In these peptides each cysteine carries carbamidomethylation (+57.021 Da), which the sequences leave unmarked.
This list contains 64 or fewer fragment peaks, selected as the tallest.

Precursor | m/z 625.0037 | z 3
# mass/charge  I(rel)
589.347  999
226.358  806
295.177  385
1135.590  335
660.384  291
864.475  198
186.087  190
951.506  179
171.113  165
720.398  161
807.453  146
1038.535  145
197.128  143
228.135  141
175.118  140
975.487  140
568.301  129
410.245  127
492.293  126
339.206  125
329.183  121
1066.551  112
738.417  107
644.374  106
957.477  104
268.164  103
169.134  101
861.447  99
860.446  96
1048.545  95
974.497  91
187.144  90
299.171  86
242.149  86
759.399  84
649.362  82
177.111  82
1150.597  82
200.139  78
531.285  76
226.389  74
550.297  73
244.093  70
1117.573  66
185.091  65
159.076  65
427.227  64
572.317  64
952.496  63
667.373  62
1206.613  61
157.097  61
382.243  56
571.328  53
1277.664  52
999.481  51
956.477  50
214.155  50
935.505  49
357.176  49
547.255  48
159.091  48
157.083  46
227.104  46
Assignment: AVGTPVAAAPSSGFAPGFLR (near certain, 99%)
From protein: mRNA decay activator protein ZFP36L2 (ZFP36L2, P47974)
Protein positions: 35-54
Taxon: Homo sapiens
Stretches of unproven order: A1-V2, P5-A7, G17-L19
Marked peaks: internal VG 157.097; internal GT 159.076; internal PV-CO 169.134; b2 171.113; y1 175.118; internal PS 185.091; internal PV 197.128; a3 200.139; b3 228.135; internal VAA 242.149; internal PVA 268.164; y5 2+ 295.177; b4 329.183; internal PVAA 339.206; y4 492.293; internal PSSGFA 547.255; y11 2+ 568.301; y5-NH3 572.317; y5 589.347; b8-H2O 649.362; y6 660.384; b8 667.373; b9-H2O 720.398; b9 738.417; y7 807.453; y8 864.475; y9 951.506; y10 1038.535; b13-H2O 1048.545; b13 1066.551; y11-H2O 1117.573; y11 1135.590; y13 1277.664
Apparently also in the isolation window: ANLQIDQINTDLNLER (3+, m/z 623.99): b2 186.087; b3 299.171; b4 427.227; y4 531.285; y5 644.374; y6 759.399; y7 860.446; y8 974.497

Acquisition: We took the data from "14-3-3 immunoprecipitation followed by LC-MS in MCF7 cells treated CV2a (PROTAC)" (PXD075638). Source organism: Homo sapiens. The sample: strain: MCF7; material: cells; extract: pan-14-3-3 immunoprecipitation. For digestion, trypsin was used. These are HCD spectra acquired on Orbitrap Exploris 480.